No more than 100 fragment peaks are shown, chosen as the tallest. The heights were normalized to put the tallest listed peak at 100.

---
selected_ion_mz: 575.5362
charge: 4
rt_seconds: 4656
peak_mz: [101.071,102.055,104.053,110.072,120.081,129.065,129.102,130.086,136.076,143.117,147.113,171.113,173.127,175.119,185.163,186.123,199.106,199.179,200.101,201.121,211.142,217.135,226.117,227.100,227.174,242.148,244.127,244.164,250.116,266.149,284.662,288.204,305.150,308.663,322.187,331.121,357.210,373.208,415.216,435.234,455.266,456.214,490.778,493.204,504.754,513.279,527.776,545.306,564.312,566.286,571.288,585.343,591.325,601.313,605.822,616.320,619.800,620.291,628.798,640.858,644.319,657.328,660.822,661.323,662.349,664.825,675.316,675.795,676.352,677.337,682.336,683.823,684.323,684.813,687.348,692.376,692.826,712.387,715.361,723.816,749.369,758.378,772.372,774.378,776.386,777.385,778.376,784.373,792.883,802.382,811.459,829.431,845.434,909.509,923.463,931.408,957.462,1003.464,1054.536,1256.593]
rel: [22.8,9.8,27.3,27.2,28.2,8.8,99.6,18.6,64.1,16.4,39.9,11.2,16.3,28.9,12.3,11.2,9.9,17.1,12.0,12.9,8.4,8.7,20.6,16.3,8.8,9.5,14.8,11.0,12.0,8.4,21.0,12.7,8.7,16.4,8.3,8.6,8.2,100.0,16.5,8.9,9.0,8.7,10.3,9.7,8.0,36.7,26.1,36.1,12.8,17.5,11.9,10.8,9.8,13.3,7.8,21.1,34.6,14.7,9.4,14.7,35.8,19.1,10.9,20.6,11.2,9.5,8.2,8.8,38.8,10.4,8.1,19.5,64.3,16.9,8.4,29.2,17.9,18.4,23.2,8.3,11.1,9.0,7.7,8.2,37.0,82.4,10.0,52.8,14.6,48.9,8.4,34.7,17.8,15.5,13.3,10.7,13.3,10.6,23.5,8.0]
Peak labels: y1 = 175.119, y2 = 322.187, y4 = 564.312, y5 = 692.376, y6 = 829.431, y6²⁺ = 415.216, y8 = 1054.536, y8²⁺ = 527.776, y9²⁺ = 571.288, y10 = 1256.593, y10²⁺ = 628.798, y11²⁺ = 692.826, y12²⁺ = 749.369, y13²⁺ = 792.883, b4 = 513.279, b5 = 644.319, b6 = 715.361, b7 = 802.382, y10-H2O²⁺ = 619.800, y10-NH3²⁺ = 620.291, y11-H2O²⁺ = 683.823, y11-NH3²⁺ = 684.323, b7-H2O = 784.373, a5 = 616.320, int QS[Formyl]S = 331.121, Q immonium = 101.071, E immonium = 102.055, M immonium = 104.053, H immonium = 110.072, F immonium = 120.081
Leading candidate: IRENMASLQS[Formyl]SPQHQELFR
P(correct): 85%
Also possible: IRENMASLQSS[Formyl]PQHQELFR [5%]
Too few site-determining ions to place the modification firmly.
Mods: formylation on S10 | Theoretical neutral mass: 2298.1175 Da | Mass error: -0.8 ppm | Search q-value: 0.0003 | Source protein: Very long-chain specific acyl-CoA dehydrogenase, mitochondrial (Acadvl, P50544) | Residues: 615-633 | Protein's organism: Mus musculus | Residues the ladder does not order: I1-N4, P12-Q13, E16-L17

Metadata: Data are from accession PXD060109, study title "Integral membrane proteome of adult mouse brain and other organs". Organism: Mus musculus. Digestion: trypsin.